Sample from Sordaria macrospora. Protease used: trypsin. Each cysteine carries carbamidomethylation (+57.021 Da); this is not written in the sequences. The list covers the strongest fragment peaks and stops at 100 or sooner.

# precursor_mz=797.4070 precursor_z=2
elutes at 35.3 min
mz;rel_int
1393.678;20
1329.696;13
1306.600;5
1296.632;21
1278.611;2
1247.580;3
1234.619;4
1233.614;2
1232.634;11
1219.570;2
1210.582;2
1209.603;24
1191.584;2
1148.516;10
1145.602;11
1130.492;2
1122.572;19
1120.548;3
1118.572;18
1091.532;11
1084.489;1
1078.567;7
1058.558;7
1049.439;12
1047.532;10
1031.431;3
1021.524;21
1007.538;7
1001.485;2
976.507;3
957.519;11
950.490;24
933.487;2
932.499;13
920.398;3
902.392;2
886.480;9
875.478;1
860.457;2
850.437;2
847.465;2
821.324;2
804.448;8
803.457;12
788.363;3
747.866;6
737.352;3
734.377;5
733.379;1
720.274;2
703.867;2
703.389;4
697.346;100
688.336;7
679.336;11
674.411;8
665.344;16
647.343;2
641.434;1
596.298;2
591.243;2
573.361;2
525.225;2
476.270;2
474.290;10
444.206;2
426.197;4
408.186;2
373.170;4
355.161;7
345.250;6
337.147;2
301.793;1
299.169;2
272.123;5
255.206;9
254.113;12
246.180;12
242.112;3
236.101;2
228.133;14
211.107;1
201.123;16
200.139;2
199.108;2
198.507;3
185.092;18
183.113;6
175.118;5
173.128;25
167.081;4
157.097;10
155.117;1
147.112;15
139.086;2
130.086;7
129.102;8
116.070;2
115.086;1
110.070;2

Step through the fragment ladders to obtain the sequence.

For precursor m/z 797.4070 and charge 2+: neutral mass 1592.799 Da.

y ladder, read from the C-terminal end, beginning with water plus a proton (19.018):
y1 147.112: +128.094 = K
y2 246.180: +99.068 = V
y3 345.250: +99.070 = V
y4 474.290: +129.040 = E
y5 573.361: +99.071 = V
y6 674.411: +101.050 = T
y7 803.457: +129.046 = E
y8 950.490: +147.033 = M(+15.99)
y9 1021.524: +71.034 = A
y10 1122.572: +101.048 = T
y11 1209.603: +87.031 = S
y12 1296.632: +87.029 = S
y13 1393.678: +97.046 = P
How far from the last y ion to MH+? 200.13 = perhaps L/I + S, or T + V (order unknown)

Take a proton (1.007) as the start and read the b series from the N-terminus:
b2 201.123: +200.116 = perhaps L/I + S, or T + V (order unknown)
b(n) 920.398: +719.275 = a gap that this step does not resolve

Sequence with mass gaps: [200.116 Da]PSSTAM[+15.9949]ETVEVVK.

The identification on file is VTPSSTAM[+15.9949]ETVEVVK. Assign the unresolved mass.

VT weighs 200.116, for the gap of 200.116.
Its calculated mass is 1592.797 Da, and the precursor gives 1592.799.

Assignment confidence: confident
What each peak is:
129.102 → y1-18
130.086 → y1-17
147.112 → y1
157.097 → internal-PS-28
167.081 → internal-PS-18
173.128 → a2
183.113 → b2-18
185.092 → internal-PS
199.108 → internal-TP
201.123 → b2
246.180 → y2
254.113 → internal-PSS-18
272.123 → internal-PSS
345.250 → y3
373.170 → internal-TPSS
444.206 → internal-PSSTA
474.290 → y4
573.361 → y5
591.243 → internal-PSSTAM[+15.9949]
596.298 → y11-18(2+)
665.344 → y13-64(2+)
674.411 → y6
688.336 → y13-18(2+)
697.346 → y13(2+)
747.866 → y14(2+)
803.457 → y7
886.480 → y8-64
902.392 → b9-18
920.398 → b9
950.490 → y8
957.519 → y9-64
1021.524 → y9
1122.572 → y10
1145.602 → y11-64
1191.584 → y11-18
1209.603 → y11
1232.634 → y12-64
1278.611 → y12-18
1296.632 → y12
1329.696 → y13-64
1393.678 → y13